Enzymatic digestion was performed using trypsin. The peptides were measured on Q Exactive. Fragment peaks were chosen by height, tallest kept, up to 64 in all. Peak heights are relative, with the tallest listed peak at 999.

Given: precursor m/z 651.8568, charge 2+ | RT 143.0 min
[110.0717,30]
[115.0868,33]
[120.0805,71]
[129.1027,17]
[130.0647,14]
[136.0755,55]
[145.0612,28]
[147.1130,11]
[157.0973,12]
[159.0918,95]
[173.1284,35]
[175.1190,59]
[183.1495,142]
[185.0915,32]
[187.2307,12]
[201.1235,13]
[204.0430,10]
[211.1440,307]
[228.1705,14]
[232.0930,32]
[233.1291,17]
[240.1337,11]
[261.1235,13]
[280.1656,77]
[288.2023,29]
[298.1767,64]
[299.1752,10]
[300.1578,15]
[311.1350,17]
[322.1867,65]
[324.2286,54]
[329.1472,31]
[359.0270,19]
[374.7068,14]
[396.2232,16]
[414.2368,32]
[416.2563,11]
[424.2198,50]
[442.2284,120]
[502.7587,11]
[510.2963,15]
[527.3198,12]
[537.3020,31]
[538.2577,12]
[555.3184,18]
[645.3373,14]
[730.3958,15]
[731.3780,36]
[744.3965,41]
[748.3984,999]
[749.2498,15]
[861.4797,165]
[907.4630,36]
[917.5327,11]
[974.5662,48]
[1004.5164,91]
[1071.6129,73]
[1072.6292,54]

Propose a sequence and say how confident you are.
SGSPLIPLSEFR (99%)

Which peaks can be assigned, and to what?
120.08 is imm F; 145.06 is b2; 157.10 is int SP-CO; 173.13 is int LS-CO; 175.12 is y1; 183.15 is int PL-CO; 185.09 is int SP; 201.12 is int LS; 211.14 is int PL; 232.09 is b3; 280.17 is int SPL-H2O; 298.18 is int SPL; 311.14 is b4-H2O; 322.19 is y2; 324.23 is int PLI; 329.15 is b4; 374.71 is y6++; 414.24 is a5; 424.22 is b5-H2O; 442.23 is b5; 527.32 is a6; 537.30 is b6-H2O; 538.26 is y4; 555.32 is b6; 730.40 is y6-H2O; 731.38 is y6-NH3; 748.40 is y6; 861.48 is y7; 974.57 is y8; 1071.61 is y9

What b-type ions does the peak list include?
b2, b3, b4, b5 and b6.

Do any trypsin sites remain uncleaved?
No, none.

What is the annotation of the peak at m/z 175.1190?
m/z 175.1190 = y1; the last residue (R), charge 1+.